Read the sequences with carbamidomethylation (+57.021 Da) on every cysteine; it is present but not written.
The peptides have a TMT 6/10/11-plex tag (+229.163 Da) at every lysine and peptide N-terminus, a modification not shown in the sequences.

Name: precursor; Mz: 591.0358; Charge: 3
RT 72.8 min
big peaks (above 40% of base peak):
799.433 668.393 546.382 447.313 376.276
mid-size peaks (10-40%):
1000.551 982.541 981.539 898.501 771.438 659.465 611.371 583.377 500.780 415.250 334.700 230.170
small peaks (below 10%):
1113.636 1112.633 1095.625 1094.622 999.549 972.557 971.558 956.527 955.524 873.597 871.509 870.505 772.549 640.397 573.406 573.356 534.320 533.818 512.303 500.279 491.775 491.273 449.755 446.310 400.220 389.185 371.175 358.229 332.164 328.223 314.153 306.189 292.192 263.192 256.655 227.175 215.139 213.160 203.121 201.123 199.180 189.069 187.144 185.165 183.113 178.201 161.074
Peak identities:
376.276 y1
447.313 y2
546.382 y3
659.465 y4
772.549 y5
873.597 y6
358.229 b2
415.250 b3
512.303 b4
611.371 b5
668.393 b6
799.433 b7
898.501 b8
999.549 b9
1112.633 b10
981.539 b9-H2O
1094.622 b10-H2O
583.377 a5
640.397 a6
771.438 a7
870.505 a8
971.558 a9
161.074 internal GM-CO
183.113 internal VT-H2O
185.165 internal LV-CO
187.144 internal TL-CO
189.069 internal GM
199.180 internal LL-CO
201.123 internal VT
213.160 internal LV
215.139 internal TL
227.175 internal LL
314.153 internal MVT-H2O
328.223 internal TLL
332.164 internal MVT
389.185 internal GMVT
230.170 intact tag
871.509 a8 isotope
Potential peptides:
- GAGPVGMVTLLVAK (confident)
PTMs: only the fixed ones | Chemical formula: C75[13C]8H145N17[15N]2O20S | Calculated mass: 1770.0843 Da | Explained intensity: 77% | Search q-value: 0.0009 | Protein's organism: Mus musculus | Precursor neutral mass: 1770.086 Da | Specificity: one end was not made by the enzyme

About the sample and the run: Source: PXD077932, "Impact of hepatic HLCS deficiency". Source species: Mus musculus. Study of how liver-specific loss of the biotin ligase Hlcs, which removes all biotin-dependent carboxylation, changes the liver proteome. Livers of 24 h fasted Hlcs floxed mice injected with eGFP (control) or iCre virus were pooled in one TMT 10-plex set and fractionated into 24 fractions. Conditions of this sample: run type: fraction series; material: liver; genotype: Hlcs floxed; time: 24 h fasted; tmt mix: eGFP-injected control and iCre-injected Hlcs liver knockout; fraction: 24. Enzyme used for proteolysis: trypsin. The fragmentation method was HCD, and the measurements were made on Orbitrap Fusion Lumos.